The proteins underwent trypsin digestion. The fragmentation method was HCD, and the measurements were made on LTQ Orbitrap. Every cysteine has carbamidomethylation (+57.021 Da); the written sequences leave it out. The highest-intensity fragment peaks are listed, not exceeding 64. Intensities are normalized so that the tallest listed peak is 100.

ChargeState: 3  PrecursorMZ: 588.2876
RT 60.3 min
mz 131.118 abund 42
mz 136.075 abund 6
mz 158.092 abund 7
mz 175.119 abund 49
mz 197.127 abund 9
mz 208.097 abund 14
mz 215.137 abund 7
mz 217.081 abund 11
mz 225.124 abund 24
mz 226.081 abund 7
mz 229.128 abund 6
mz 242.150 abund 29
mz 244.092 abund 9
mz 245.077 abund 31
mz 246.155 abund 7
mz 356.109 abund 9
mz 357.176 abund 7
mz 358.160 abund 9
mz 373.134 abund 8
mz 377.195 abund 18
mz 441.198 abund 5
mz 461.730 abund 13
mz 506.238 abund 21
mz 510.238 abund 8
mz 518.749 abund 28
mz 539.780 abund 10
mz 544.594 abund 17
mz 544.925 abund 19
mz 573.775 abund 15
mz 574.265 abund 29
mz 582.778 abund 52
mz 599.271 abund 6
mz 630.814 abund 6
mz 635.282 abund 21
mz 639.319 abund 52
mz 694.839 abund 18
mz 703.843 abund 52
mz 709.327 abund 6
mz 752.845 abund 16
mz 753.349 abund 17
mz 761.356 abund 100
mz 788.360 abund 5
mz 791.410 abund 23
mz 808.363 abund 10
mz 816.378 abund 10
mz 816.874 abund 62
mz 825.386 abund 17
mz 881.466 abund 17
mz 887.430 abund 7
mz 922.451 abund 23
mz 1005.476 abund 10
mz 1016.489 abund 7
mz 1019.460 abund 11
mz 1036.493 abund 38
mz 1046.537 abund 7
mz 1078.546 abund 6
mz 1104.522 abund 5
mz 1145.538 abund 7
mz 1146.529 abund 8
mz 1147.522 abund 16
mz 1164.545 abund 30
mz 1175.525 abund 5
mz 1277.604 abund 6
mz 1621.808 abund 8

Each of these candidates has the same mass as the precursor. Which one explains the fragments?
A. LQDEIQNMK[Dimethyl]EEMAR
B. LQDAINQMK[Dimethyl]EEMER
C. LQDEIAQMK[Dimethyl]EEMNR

Chosen: A (LQDEIQNMK[Dimethyl]EEMAR).

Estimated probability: 90%
Identified fragments:
| m/z | ion |
|---|---|
| 175.119 | y1+ +R |
| 246.155 | y2+ +A |
| 377.195 | y3+ +M |
| 506.238 | y4+ +E |
| 635.282 | y5+ +E |
| 791.410 | y6+ +K[Dimethyl] |
| 922.451 | y7+ +M |
| 461.730 | y7++ |
| 1036.493 | y8+ +N |
| 518.749 | y8++ |
| 1164.545 | y9+ +Q |
| 582.778 | y9++ |
| 639.319 | y10++ +I |
| 703.843 | y11++ +E |
| 761.356 | y12++ +D |
| 825.386 | y13++ +Q |
| 242.150 | b2+ +LQ |
| 357.176 | b3+ +D |
| 158.092 | y1-NH3+ |
| 229.128 | y2-NH3+ |
| 1019.460 | y8-NH3+ |
| 510.238 | y8-NH3++ |
| 1146.529 | y9-H2O+ |
| 1147.522 | y9-NH3+ |
| 573.775 | y9-H2O++ |
| 574.265 | y9-NH3++ |
| 630.814 | y10-NH3++ |
| 694.839 | y11-H2O++ |
| 752.845 | y12-NH3++ |
| 816.378 | y13-H2O++ |
| 816.874 | y13-NH3++ |
| 225.124 | b2-NH3+ |
| 217.081 | DE-CO internal |
| 244.092 | QD internal |
| 245.077 | DE internal |
| 358.160 | DEI internal |
| 373.134 | QDE internal |
| 753.349 | y12-NH3++ iso1 |